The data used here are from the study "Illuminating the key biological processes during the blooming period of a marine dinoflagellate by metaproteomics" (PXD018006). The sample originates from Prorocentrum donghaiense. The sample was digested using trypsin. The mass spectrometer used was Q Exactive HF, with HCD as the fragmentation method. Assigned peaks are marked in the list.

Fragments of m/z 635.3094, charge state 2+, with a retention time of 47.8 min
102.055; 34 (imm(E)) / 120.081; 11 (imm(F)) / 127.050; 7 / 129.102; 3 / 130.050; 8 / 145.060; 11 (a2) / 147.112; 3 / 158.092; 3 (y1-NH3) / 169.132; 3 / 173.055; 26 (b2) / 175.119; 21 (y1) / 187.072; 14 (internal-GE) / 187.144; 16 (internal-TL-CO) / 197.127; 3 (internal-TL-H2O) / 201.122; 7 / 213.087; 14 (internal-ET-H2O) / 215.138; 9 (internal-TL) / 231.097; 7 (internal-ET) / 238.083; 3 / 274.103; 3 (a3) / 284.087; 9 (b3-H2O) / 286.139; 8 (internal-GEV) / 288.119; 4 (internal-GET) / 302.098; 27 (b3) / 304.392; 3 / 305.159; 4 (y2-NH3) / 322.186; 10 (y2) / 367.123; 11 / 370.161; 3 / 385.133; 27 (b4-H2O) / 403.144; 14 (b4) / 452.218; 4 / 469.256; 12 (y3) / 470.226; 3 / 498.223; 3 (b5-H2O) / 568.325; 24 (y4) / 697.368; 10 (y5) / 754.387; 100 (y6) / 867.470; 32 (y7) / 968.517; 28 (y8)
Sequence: DGETLGEVFFR (99%)
Modifications: none; Molecular formula: C57H84N14O19; Monoisotopic mass: 1268.6037 Da; Mass error: +0.4 ppm; Bonds covered: 9 of 10; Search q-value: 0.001; Precursor neutral mass: 1268.604 Da; Order taken from the database: D1-G2